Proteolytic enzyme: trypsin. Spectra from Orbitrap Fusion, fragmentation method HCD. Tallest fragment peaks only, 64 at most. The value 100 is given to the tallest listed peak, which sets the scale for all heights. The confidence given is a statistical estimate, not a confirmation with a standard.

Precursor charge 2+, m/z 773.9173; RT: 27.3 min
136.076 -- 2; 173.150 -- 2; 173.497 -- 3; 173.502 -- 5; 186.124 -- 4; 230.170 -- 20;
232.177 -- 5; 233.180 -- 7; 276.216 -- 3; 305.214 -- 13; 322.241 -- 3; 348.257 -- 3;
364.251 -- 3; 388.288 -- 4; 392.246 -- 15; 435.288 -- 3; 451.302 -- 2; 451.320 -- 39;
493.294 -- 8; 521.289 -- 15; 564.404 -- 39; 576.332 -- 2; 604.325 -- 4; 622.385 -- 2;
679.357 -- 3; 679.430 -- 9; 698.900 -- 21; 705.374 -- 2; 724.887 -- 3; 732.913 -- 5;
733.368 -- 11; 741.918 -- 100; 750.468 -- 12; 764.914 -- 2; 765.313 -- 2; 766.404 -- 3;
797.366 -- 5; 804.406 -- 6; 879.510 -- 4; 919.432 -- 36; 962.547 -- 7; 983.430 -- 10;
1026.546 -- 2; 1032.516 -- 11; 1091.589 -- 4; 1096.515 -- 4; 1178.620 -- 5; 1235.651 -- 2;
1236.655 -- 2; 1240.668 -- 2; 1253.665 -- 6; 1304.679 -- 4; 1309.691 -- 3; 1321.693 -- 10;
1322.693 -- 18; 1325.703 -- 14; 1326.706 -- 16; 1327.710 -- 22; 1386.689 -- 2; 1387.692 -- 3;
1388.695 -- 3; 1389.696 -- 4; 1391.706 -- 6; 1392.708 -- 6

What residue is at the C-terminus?
K, that is, lysine.

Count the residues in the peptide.
It contains 8 residues.

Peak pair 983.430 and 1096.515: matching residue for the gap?
The gap comes to 113.085. The residue that fits is leucine or isoleucine (L/I), residue mass 113.084.

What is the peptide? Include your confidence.
(tmtpro)-SEM(ox)EADIK(tmtpro)
Reliability: almost certain, 99%

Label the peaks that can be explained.
mz,ion
305.214,cleaved tag
364.251,a1
392.246,b1
451.320,y1
493.294,a2
521.289,b2
564.404,y2
604.325,b3-CH4SO
679.430,y3
733.368,b4-CH4SO
741.918,parent-CH4SO²⁺
750.468,y4
764.914,parent-H2O²⁺
797.366,b4
804.406,b5-CH4SO
879.510,y5
919.432,b6-CH4SO
962.547,y6-CH4SO
983.430,b6
1026.546,y6
1032.516,b7-CH4SO
1091.589,y7-CH4SO
1096.515,b7

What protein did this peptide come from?
Protein associated with LIN7 2, MAGUK p55 family member (Pals2, B5DFE0), residues 419 to 426.